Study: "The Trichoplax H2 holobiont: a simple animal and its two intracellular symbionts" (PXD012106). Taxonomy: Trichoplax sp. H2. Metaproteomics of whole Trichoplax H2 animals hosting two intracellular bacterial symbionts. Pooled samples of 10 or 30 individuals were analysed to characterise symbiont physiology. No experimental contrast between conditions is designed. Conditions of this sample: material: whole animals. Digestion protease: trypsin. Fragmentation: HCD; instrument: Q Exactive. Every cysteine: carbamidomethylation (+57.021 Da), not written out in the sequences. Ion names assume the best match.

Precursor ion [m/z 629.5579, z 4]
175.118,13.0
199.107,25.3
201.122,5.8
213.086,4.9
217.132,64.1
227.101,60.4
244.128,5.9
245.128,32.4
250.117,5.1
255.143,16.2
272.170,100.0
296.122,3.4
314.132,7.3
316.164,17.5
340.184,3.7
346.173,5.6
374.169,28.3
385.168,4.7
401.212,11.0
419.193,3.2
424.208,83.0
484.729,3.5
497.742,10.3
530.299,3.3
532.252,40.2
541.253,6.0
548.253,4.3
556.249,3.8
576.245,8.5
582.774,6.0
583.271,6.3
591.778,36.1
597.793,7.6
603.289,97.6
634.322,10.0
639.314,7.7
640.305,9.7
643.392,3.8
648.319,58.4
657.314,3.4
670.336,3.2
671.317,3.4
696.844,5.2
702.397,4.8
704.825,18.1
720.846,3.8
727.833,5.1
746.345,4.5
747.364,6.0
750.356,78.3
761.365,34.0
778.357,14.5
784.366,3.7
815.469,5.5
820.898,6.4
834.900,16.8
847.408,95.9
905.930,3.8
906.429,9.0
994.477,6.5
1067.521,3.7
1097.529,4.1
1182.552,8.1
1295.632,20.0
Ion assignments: 175.12 (y1 +R) | 272.17 (y2 +P) | 401.21 (y3 +E) | 532.25 (y4 +M) | 603.29 (y5 +A) | 750.36 (y6 +F) | 847.41 (y7 +P) | 424.21 (y7++) | 994.48 (y8 +F) | 497.74 (y8++) | 199.11 (b2 +TP) | 314.13 (b3 +D) | 385.17 (b4 +A) | 484.73 (b9++) | 1067.52 (b10 +V) | 1182.55 (b11 +D) | 591.78 (b11++) | 1295.63 (b12 +I) | 648.32 (b12++) | 696.84 (b13++ +P) | 761.37 (b14++ +E) | 834.90 (b15++ +F) | 255.14 (y2-NH3) | 296.12 (b3-H2O) | 374.17 (b7-NH3++) | 582.77 (b11-H2O++) | 639.31 (b12-H2O++) | 213.09 (internal-PD) | 217.13 (internal-FP-CO) | 227.10 (internal-PE) | 245.13 (internal-FP) | 316.16 (internal-PFA) | 340.18 (internal-IPE) | 419.19 (internal-GFVD) | 576.25 (internal-PFAME) | 583.27 (b11-H2O++ isotope)
What it could be:
1. TPDANKHGFVDIPEFPFAMEPR	0.99
Mods: none; Intensity explained: 86%; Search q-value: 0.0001; Protein match: Hcy-binding domain-containing protein (TRIADDRAFT_63717, B3RR63); Location: 243-264; Precursor neutral mass: 2514.202 Da